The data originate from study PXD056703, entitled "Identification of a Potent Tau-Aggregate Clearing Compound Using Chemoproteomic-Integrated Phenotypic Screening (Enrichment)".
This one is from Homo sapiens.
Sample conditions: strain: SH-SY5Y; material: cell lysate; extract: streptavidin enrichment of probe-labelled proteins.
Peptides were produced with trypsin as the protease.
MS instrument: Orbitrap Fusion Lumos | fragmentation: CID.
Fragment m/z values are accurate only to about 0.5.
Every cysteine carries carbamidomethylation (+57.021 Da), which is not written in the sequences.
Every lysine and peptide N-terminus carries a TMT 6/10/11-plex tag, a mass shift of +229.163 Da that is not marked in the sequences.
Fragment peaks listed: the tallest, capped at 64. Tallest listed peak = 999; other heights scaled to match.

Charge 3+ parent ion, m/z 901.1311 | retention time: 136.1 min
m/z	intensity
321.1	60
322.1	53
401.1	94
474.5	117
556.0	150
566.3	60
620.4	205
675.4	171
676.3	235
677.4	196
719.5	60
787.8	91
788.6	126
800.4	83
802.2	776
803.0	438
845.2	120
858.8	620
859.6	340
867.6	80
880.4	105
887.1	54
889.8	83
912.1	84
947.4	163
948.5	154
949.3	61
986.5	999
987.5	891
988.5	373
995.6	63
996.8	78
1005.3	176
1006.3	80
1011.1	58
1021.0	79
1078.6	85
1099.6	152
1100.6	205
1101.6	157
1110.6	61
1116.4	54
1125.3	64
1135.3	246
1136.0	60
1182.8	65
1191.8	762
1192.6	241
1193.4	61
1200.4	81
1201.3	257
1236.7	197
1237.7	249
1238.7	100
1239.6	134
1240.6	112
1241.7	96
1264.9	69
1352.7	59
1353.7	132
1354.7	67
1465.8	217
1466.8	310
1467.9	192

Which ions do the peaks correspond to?
986.5,y8
1099.6,y9 +L
1236.7,y10 +H
675.4,y11++ +L
800.4,b5
947.4,b6 +F
1110.6,b7 +Y
556.0,b7++
1239.6,b8 +E
620.4,b8++
1352.7,b9 +I
1465.8,b10 +L
802.2,b11++ +H
858.8,b12++ +L
1021.0,b15++ +PNL
1136.0,b17++ +TE
1200.4,b18++ +E
1240.6,b8 isotope

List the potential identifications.
1) EQQNAFYEILHLPNLTEEQR 99%

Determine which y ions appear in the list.
y8, y9, y10 and y11.

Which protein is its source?
Immunoglobulin G-binding protein A (spa, P38507, Staphylococcus aureus), residues 277 to 296.

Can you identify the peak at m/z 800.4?
The peak at m/z 800.4 is assigned to b5, which represents the first 5 residues (EQQNA), charge 1+.